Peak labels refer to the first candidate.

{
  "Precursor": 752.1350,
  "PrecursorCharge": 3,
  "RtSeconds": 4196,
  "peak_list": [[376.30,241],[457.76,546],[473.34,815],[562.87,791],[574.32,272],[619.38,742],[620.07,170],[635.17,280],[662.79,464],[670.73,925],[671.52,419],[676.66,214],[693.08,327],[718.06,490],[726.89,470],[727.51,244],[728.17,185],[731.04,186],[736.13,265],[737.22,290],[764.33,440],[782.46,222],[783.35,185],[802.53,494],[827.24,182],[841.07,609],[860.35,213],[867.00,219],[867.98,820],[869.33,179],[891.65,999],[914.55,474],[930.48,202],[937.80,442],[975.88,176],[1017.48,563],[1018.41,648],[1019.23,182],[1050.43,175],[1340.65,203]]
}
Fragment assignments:
376.30 y1 +K(+229.16)
473.34 y2 +P
574.32 y3 +T
802.53 y4 +C(+125.05)
930.48 y5 +Q
1017.48 y6 +S
1340.65 y9 +PLI
670.73 y9^2+
914.55 b4
457.76 b4^2+
562.87 b6^2+ +PL
619.38 b7^2+ +I
662.79 b8^2+ +S
726.89 b9^2+ +Q
841.07 b10^2+ +C(+125.05)
891.65 b11^2+ +T
718.06 b9-H2O^2+
Likeliest peptide: (+229.16)-K(+229.16)TIIPLISQC(+125.05)TPK(+229.16) (confident)
Chemical formula: C95[13C]12H183N20[15N]3O26S; Calculated monoisotopic mass: 2253.3739 Da; Precursor mass error: +4.1 ppm; Backbone bonds with an ion: 8 of 12; Neutral mass: 2253.383 Da; Cleavage: one end was not made by the enzyme; Residues the ladder does not order: K1-I4, P5-L6

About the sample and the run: organism=Mus musculus. For digestion, trypsin was used. Instrument: LTQ Orbitrap Velos (fragmentation by CID). MS2 resolution: low (0.5 m/z tolerance).